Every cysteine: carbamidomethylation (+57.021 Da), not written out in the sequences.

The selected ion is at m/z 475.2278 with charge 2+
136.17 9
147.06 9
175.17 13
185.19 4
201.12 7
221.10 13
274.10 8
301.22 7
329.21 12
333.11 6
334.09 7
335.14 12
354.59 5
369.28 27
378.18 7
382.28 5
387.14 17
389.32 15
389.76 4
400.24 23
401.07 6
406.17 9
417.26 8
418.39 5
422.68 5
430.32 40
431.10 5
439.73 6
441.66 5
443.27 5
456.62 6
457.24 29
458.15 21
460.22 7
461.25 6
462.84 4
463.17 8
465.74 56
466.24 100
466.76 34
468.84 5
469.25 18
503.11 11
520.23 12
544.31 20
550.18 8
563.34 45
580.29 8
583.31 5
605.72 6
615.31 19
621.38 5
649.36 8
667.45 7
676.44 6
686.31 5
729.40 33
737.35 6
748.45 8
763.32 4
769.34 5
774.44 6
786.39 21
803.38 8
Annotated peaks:
m/z 147.06: y1 +K
m/z 333.11: y2 +W
m/z 430.32: y3 +P
m/z 544.31: y4 +N
m/z 615.31: y5 +A
m/z 729.40: y6 +N
m/z 786.39: y7 +G
m/z 221.10: b2 +YG
m/z 335.14: b3 +N
m/z 406.17: b4 +A
m/z 520.23: b5 +N
m/z 803.38: b7 +PW
m/z 769.34: y7-NH3
m/z 503.11: b5-NH3
m/z 378.18: a4
m/z 466.24: precursor-H2O++
Ranked matches:
  YGNANPWK [0.99]
Precursor error: -4.5 ppm
Explained intensity: 38%
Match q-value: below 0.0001

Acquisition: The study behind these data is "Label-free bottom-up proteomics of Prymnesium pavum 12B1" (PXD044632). The specimen is from Prymnesium parvum. Conditions of this sample: strain: 12B1; material: lyophilized cell pellet; extract: tryptic peptides (urea/SDS lysate). Enzyme used for proteolysis: trypsin. The instrument was Orbitrap Fusion, and the fragmentation method was CID. Expect fragment mass errors of up to 0.5 m/z.